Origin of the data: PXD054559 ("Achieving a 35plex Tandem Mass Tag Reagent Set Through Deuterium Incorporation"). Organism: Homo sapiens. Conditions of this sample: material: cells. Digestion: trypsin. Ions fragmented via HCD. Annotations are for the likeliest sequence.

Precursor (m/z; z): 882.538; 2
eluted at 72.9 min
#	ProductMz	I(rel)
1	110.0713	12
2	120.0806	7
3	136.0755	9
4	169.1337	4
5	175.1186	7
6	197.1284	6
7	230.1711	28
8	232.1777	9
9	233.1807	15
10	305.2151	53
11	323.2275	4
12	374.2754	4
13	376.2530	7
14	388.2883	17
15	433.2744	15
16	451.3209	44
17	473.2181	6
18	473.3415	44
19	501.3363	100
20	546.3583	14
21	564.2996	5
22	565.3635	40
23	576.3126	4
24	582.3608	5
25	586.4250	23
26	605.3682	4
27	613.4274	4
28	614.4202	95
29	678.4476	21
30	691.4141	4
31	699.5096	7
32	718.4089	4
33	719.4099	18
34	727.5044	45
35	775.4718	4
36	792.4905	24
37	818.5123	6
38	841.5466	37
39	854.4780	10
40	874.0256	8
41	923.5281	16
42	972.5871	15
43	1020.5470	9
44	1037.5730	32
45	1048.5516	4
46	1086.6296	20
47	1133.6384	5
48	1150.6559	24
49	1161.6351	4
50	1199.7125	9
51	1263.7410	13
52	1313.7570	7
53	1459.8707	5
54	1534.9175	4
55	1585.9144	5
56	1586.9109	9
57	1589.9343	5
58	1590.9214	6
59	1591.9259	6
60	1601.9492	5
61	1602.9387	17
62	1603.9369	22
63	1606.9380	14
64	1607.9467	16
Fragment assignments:
b_2	501.34
b_3	614.42
cleaved tag	305.22
b_4	727.50
y_1	451.32
a_2	473.34
y_2	565.36
b_5	841.55
y_6	1037.57
y_7	1150.66
y_4	792.49
a_3	586.43
y_3	678.45
b_7	1086.63
y_5	923.53
b_6	972.59
y_8	1263.74
y_6-NH3	1020.55
b_8	1199.71
precursor-NH3(2+)	874.03
a_4	699.51
b_9	1313.76
internal INMN	473.22
y_7-NH3	1133.64
a_1	374.28
ID: [TMTpro]-PVIINMNLNK[TMTpro]
Confidence: 0.99
Formula: C67[13C]14H140N16[15N]4O20S | Calculated mass: 1763.0625 Da | Intensity explained: 67% | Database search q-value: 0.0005 | Source protein: RNA ligase 1 (RLIG1, Q8N999) | Observed mass: 1763.061 Da